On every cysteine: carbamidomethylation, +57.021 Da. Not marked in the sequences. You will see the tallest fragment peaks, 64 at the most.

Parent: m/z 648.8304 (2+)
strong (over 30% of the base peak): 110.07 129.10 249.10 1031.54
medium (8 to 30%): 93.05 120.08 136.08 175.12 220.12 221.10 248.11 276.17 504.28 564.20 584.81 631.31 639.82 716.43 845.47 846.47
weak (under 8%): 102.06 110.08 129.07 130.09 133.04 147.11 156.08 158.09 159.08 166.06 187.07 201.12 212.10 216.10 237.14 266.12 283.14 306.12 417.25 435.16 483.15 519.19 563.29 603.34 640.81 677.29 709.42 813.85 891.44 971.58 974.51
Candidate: QHGEELVSIER
Certainty: 99%
Mass error: -0.6 ppm | Share of listed intensity explained: 61% | Bond coverage: 9 of 10 | Protein: C1q domain-containing protein (DPMN_162616, A0A9D4IUK5) | Location: 89-99 | Taxon: Dreissena polymorpha | Order not fixed by the main ion series: I9-E10
Peak annotations:
ion	m/z
imm E	102.06
imm H	110.07
y1-NH3	158.09
int. GE-CO	159.08
y1	175.12
int. GE	187.07
int. SI	201.12
b2-H2O	248.11
b2-NH3	249.10
b2	266.12
b3-NH3	306.12
y3	417.25
b4-NH3	435.16
y4	504.28
b5-NH3	564.20
y10^2	584.81
y5	603.34
prec-H2O^2	639.82
b6-NH3	677.29
y6	716.43
y7	845.47
y8	974.51
y9	1031.54

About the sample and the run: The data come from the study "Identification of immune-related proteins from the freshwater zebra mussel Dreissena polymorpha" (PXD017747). The sample was sourced from Dreissena polymorpha. Protein cleavage by trypsin. Acquisition was done on Q Exactive HF.